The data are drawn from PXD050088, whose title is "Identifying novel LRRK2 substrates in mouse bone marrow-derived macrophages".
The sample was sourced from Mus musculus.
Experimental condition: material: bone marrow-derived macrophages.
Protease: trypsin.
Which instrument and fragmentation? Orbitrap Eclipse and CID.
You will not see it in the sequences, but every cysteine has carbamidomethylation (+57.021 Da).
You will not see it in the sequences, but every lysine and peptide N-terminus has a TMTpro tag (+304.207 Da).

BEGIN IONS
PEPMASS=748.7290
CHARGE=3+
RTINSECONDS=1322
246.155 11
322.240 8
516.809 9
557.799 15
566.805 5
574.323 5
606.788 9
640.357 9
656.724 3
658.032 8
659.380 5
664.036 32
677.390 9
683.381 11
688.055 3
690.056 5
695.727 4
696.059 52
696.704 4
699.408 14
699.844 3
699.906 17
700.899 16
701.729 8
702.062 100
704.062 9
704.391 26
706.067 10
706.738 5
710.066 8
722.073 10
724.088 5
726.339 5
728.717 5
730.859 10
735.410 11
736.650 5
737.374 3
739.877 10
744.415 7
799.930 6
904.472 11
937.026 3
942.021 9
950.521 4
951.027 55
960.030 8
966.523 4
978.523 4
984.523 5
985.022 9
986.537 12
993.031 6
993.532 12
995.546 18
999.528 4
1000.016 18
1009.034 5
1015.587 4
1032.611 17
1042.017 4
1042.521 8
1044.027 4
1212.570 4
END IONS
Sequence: SRES[+79.9663]PRDQKPEAR
Certainty: 98%
Other candidates: none
Mods: phosphorylation on S4
Formula: C78[13C]14H157N26[15N]4O32P
Mass error: -0.8 ppm
Explained intensity: 28%
Protein: Death-inducer obliterator 1 (Dido1, Q8C9B9)
Species: Mus musculus
Observed mass: 2243.165 Da
Peak identities: 951.03 = b(11)-H3PO4++, 1000.02 = b(11)++, 1032.61 = y(6), 700.90 = y(9)++, 557.80 = b(7)-H3PO4++, 986.54 = b(12)-H3PO4++, 735.41 = y(10)-H3PO4++, 246.16 = y(2), 677.39 = b(3), 606.79 = b(7)++, 516.81 = y(6)++, 799.93 = y(11)-H3PO4++, 659.38 = b(3)-H2O, 574.32 = y(7)++, 1015.59 = y(6)-NH3, 1212.57 = b(7)